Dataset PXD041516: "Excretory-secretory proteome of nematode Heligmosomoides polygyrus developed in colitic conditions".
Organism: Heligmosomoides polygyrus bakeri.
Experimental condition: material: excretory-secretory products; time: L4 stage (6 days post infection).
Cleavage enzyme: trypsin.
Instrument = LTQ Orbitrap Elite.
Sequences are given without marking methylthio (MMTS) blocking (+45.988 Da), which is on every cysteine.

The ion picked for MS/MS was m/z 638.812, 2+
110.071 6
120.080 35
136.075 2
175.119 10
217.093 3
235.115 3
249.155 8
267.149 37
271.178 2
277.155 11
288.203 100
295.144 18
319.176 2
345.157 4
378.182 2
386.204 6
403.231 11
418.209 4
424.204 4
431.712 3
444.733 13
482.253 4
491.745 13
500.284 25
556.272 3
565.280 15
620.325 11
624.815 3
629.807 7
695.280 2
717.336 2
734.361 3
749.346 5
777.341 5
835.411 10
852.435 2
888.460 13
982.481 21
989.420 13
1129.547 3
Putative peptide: FFFTN[Ammonia-loss]HPDLR
How sure: 70%
Peak annotations: imm(H) 110.07 | imm(F) 120.08 | y1 175.12 | a2 267.15 | y2-NH3 271.18 | y2 288.20 | b2 295.14 | y5(2+) 319.18 | y3-NH3 386.20 | y3 403.23 | y7(2+) 418.21 | b3-H2O 424.20 | y8(2+) 491.75 | y4 500.28 | y9-H2O(2+) 556.27 | y9(2+) 565.28 | y5-NH3 620.33 | p-H2O(2+) 629.81 | y6-NH3 717.34 | y6 734.36 | a6 749.35 | b6 777.34 | y7 835.41 | y8 982.48 | b8 989.42 | y9 1129.55